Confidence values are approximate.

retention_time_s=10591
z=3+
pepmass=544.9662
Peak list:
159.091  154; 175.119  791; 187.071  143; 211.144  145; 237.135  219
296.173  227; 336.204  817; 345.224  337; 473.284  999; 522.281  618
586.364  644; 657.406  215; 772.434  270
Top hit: VHVWPLEDALQAVR (confidence 0.99)
Calculated monoisotopic mass: 1631.8784 Da
Mass error: -1.0 ppm
Bond coverage: 9 of 13
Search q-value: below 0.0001
Protein's organism: Pseudomonas aeruginosa
Ion assignments:
175.119	y1+
345.224	y3+
473.284	y4+
586.364	y5+
657.406	y6+
772.434	y7+
237.135	b2+
336.204	b3+
522.281	b4+
187.071	internal DA
211.144	internal PL
159.091	imm(W)

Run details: organism=Pseudomonas aeruginosa PAO1. Recorded for this sample: material: cells; medium: M9 minimal medium; time: 16 h (mid-log phase). Proteins were subjected to digestion with trypsin. The measurements were made on Q Exactive.